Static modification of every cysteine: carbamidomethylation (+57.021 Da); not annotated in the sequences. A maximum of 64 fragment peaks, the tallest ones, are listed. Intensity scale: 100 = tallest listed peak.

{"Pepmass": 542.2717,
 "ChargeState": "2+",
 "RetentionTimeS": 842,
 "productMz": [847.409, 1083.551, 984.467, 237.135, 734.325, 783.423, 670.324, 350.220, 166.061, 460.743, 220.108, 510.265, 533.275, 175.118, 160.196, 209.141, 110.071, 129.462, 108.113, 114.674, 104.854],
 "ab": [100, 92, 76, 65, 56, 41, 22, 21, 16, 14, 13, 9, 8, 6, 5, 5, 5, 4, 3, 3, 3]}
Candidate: VHISSTM(ox)HR
Estimated confidence: high
Mods: oxidation on M7 | Monoisotopic mass: 1082.5291 Da | Precursor error: -0.2 ppm | Backbone bonds with an ion: 4 of 8 | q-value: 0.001 | Source protein: Eukaryotic translation initiation factor 3 subunit M (eIF3m, Q7JVI3) | Location: 333-341 | Organism: Drosophila melanogaster
Explained peaks: 847.409: y7; 984.467: y8; 237.135: b2; 734.325: y6; 670.324: y6-CH4SO; 350.220: b3; 175.118: y1; 209.141: a2; 110.071: Imm-H

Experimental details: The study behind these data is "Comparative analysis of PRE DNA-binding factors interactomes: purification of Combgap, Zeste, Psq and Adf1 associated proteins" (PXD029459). The sample analysed here came from Drosophila melanogaster. Affinity purification coupled to mass spectrometry was used to identify proteins associated with four Polycomb Response Element DNA-binding factors (Combgap, Psq, Zeste and Adf1) in Drosophila. Nuclear extracts from S2 cells were immunoprecipitated with polyclonal antibodies against each factor or with non-immune rabbit IgG as a control, each in triplicate. The sample: strain: S2 cells; material: nuclear extract; extract: immunoprecipitation eluate. Digestion was done with trypsin. Acquisition was done on Orbitrap Fusion Lumos.